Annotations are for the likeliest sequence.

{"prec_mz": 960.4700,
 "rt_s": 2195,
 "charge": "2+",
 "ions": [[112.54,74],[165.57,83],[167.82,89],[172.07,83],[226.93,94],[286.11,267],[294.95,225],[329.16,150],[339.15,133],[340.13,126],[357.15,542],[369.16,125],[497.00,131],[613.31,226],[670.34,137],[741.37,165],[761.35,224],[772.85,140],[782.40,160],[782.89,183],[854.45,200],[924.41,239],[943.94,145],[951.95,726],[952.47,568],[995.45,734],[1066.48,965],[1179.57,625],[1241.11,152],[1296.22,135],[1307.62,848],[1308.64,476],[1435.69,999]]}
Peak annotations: 761.35: y6 | 924.41: y7 | 995.45: y8 | 1066.48: y9 | 1179.57: y10 | 1307.62: y11 | 1435.69: y12 | 782.40: y13++ | 357.15: b2 | 613.31: b4 | 741.37: b5 | 854.45: b6 | 339.15: b2-H2O | 340.13: b2-NH3 | 329.16: a2 | 951.95: precursor-NH3++
Sequence: [Acetyl]-QWKQQLAAYQEEAER (confidence 0.99)
Mass error: +4.2 ppm; Bond coverage: 8 of 14; Protein: Homer protein homolog 1 (HOMER1, Q86YM7); Precursor neutral mass: 1918.925 Da; Order taken from the database: Q1-W2, Q10-R15

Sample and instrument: Sample origin: Homo sapiens. Enzyme used for proteolysis: trypsin. Frag. method: HCD.